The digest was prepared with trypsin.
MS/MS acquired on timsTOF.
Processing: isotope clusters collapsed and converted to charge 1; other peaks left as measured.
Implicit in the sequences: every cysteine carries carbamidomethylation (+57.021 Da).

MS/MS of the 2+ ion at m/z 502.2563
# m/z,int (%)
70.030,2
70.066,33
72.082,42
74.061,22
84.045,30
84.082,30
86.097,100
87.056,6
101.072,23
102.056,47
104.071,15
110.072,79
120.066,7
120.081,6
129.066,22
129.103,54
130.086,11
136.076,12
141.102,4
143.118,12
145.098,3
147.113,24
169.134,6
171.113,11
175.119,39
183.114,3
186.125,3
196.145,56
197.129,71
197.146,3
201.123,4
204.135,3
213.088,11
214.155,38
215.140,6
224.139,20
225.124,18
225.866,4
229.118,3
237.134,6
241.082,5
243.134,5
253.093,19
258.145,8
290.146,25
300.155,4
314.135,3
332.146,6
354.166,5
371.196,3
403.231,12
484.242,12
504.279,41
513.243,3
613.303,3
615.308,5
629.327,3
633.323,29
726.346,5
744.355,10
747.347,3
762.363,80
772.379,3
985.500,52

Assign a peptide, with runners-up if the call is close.
QIEETIDR
ID confidence: almost certain, 99%
Close rivals: none

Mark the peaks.
imm T at 74.061, imm E-H2O at 84.045, imm L/I at 86.097, a1 at 101.072, imm E at 102.056, y1 at 175.119, a2 at 214.155, b2-H2O at 224.139, b2-NH3 at 225.124, y2 at 290.146, b3-NH3 at 354.166, b3 at 371.196, y3 at 403.231, y4 at 504.279, y5-H2O at 615.308, y5 at 633.323, y6-H2O at 744.355, y6 at 762.363

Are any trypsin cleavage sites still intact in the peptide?
Missed sites: 0.

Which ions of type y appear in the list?
y1, y2, y3, y4, y5 and y6.